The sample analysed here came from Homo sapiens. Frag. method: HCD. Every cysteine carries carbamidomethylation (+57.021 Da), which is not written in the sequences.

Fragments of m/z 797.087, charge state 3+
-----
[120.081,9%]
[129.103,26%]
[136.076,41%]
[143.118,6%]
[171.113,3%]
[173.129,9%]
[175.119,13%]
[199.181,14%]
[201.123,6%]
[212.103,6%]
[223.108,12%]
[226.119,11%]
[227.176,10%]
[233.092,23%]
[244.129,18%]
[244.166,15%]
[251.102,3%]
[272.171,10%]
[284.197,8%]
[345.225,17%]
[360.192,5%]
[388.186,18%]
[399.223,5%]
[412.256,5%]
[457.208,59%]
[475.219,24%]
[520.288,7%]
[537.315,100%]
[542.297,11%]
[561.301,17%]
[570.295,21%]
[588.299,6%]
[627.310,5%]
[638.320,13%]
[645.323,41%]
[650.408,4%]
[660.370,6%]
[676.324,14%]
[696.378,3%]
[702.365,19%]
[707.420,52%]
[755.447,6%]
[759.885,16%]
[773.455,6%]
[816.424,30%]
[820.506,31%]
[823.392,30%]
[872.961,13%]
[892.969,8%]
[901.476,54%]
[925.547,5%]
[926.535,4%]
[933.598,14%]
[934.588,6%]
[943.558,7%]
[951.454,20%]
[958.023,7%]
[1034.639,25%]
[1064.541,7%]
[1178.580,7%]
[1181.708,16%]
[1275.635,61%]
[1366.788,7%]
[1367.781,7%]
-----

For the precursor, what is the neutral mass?
Multiplying (m/z − 1.00728) by 3 gives a neutral mass of 2388.239 Da.

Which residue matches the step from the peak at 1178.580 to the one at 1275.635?
The step is 97.055; proline (P) has residue mass 97.053 and matches it.

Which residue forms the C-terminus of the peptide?
Arginine (R)

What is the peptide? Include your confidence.
(pyro)-QLYSLGLIDKPNLQFDTDAVR (0.99)

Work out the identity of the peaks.
immonium F at 120.081, immonium Y at 136.076, LG-CO internal at 143.118, LG internal at 171.113, SL-CO internal at 173.129, y1 at 175.119, LI-CO internal at 199.181, SL internal at 201.123, PN internal at 212.103, YS-CO internal at 223.108, LI internal at 227.176, YS-H2O internal at 233.092, DK internal at 244.129, YS internal at 251.102, LGL internal at 284.197, y3 at 345.225, a3 at 360.192, b3 at 388.186, GLID internal at 399.223, b4-H2O at 457.208, b4 at 475.219, y5 at 561.301, b5-H2O at 570.295, b5 at 588.299, b6-H2O at 627.310, y11 2+ at 638.320, b6 at 645.323, y6 at 676.324, y12 2+ at 702.365, y13 2+ at 759.885, y14 2+ at 816.424, y7 at 823.392, y15 2+ at 872.961, y16-NH3 2+ at 892.969, y16 2+ at 901.476, y8 at 951.454, y17 2+ at 958.023, y9 at 1064.541, y10 at 1178.580, y11 at 1275.635